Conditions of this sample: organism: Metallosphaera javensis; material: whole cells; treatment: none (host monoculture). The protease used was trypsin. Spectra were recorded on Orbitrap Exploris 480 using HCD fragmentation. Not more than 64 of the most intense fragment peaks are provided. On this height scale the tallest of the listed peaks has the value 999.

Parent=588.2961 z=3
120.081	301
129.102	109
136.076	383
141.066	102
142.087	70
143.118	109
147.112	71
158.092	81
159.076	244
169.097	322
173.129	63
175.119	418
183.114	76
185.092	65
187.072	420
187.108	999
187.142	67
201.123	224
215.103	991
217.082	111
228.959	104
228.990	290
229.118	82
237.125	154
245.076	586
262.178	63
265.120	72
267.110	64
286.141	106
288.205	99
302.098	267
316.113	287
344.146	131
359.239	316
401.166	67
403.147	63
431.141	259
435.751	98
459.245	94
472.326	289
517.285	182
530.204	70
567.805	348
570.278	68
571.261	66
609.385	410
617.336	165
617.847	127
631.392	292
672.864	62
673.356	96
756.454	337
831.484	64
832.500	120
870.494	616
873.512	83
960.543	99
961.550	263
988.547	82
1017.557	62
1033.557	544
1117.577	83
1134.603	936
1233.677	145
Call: VDADEVTYNFHIALR (probable, 90%) / VDADEVTYNFHIAIR (outside chance, 10%)
The sequence fits with Ile and with Leu.
PTMs: none
Formula: C79H119N21O25
Bonds covered: 13 of 14
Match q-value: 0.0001
Neutral mass: 1761.866 Da
Fragment annotation, assuming the first: 120.08 [F immonium] | 136.08 [Y immonium] | 158.09 [y1-NH3] | 159.08 [int DA-CO] | 173.13 [int VT-CO] | 175.12 [y1] | 183.11 [int VT-H2O] | 187.07 [int DA] | 187.11 [a2] | 201.12 [int VT] | 215.10 [b2] | 217.08 [int DE-CO] | 229.12 [int EV] | 237.13 [int TY-CO] | 245.08 [int DE] | 265.12 [int TY] | 286.14 [b3] | 288.21 [y2] | 302.10 [int DAD] | 316.11 [int ADE] | 344.15 [int DEV] | 359.24 [y3] | 401.17 [b4] | 431.14 [int DADE] | 435.75 [y7++] | 472.33 [y4] | 517.29 [y8++] | 530.20 [b5] | 567.81 [y9++] | 609.39 [y5] | 617.34 [y10++] | 672.86 [y11-H2O++] | 673.36 [y11-NH3++] | 756.45 [y6] | 870.49 [y7] | 1033.56 [y8] | 1117.58 [y9-NH3] | 1134.60 [y9] | 1233.68 [y10]